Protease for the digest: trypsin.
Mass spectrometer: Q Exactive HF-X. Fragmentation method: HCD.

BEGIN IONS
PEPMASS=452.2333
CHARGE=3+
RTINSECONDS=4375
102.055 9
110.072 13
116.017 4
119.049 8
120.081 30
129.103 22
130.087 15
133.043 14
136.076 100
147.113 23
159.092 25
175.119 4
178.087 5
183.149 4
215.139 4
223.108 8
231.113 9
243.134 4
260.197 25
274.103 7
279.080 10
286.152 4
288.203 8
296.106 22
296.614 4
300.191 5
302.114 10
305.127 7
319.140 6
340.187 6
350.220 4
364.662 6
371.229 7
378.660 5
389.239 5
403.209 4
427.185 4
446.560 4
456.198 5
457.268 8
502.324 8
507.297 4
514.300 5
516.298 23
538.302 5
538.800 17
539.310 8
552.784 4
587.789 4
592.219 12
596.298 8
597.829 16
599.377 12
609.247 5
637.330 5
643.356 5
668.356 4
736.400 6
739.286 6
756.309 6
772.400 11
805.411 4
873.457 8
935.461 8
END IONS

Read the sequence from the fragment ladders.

The neutral mass of the precursor (m/z 452.2333, 3+) is 1353.678 Da.

The y series goes from the C-terminus, and its starting value is water plus a proton (19.018):
y1 147.113: +128.095 = K
y2 260.197: +113.084 = L/I
y3 389.239: +129.042 = E
y4 502.324: +113.085 = L/I
y5 599.377: +97.053 = P
Step from the final y ion to the whole peptide (MH+): 755.31 = unidentified residues

b ladder (N-terminus first), start = proton (1.007):
b 609.247: +608.240 = unidentified residues
b 756.309: +147.062 = F

Together the steps give <gap 608.240>FPLELK, with each open stretch written as its mass. L stands for leucine or isoleucine, which have the same mass.

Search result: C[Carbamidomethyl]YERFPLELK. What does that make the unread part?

C[Carbamidomethyl]YER weighs 608.238, for the gap of 608.240.
The whole peptide comes to 1353.675 Da, against 1353.678 measured.

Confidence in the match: firm
What each peak is: 102.055 -> immonium E, 120.081 -> immonium F, 129.103 -> y1-18, 130.087 -> y1-17, 133.043 -> a1, 136.076 -> immonium Y, 147.113 -> y1, 215.139 -> int(LE-28), 243.134 -> int(LE), 260.197 -> y2, 286.152 -> int(ER), 296.106 -> a2, 296.614 -> b4-17^2, 300.191 -> y5^2, 305.127 -> b4^2, 340.187 -> int(PLE), 371.229 -> y3-18, 378.660 -> b5^2, 389.239 -> y3, 427.185 -> b6^2, 446.560 -> precursor-17^3, 502.324 -> y4, 507.297 -> y8-18^2, 516.298 -> y8^2, 592.219 -> b4-17, 597.829 -> y9^2, 599.377 -> y5, 609.247 -> b4, 739.286 -> b5-17, 756.309 -> b5